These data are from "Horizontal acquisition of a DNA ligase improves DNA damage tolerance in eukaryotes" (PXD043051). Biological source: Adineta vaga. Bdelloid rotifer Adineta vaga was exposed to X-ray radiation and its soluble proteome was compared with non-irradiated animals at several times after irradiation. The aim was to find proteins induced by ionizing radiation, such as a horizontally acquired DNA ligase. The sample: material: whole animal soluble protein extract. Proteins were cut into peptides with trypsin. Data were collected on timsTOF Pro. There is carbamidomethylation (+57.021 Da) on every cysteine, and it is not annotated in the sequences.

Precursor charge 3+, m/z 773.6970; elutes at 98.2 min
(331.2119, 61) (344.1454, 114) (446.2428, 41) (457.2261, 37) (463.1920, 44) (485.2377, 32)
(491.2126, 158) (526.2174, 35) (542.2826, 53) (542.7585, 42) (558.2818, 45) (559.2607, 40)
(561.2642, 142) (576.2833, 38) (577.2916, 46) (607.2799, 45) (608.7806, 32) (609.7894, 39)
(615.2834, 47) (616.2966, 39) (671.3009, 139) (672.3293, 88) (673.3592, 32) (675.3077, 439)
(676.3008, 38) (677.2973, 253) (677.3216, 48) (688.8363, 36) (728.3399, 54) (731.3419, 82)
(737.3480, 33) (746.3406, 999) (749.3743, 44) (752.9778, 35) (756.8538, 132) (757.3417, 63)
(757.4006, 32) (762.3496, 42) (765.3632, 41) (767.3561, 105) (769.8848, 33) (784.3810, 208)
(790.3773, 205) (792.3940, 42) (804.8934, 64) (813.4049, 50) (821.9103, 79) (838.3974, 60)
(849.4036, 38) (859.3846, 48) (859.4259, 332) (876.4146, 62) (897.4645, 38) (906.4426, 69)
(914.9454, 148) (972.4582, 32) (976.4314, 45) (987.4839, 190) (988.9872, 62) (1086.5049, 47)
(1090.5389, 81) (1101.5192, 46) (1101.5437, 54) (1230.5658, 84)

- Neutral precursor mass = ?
  In daltons, 2318.069, from (m/z − 1.00728) × 3.

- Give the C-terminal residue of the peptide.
  Arginine, written R.

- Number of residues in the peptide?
  Residue count: 20.

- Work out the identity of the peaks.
  331.2119 y3
446.2428 y4
561.2642 y5
675.3077 y6
746.3406 y7
859.4259 y8
987.4839 y9
1101.5192 y10
1230.5658 y11
672.3293 y12^2+
765.3632 y14^2+
821.9103 y15^2+
914.9454 y16^2+
344.1454 b3
491.2126 b4
677.2973 b5
790.3773 b6
976.4314 b8
728.3399 y7-H2O
485.2377 y9-H2O^2+
542.7585 y10-NH3^2+
607.2799 y11-NH3^2+
756.8538 y14-NH3^2+
813.4049 y15-NH3^2+
906.4426 y16-NH3^2+
576.2833 int EFWL

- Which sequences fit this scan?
  DVEFWLGEIENQLANDDVGR
Confidence: 0.99
Lower-ranked matches: none

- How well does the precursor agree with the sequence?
  m/z (calc) = 773.7011; error = -5.3 ppm.

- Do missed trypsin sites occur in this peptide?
  Zero.

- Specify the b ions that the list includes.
  b3, b4, b5, b6 and b8.

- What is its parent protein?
  Spectrin alpha chain (EDS130_LOCUS7387, A0A813WB21, Adineta ricciae), residues 1525 to 1544; the same sequence is also encoded elsewhere (other genes: 9).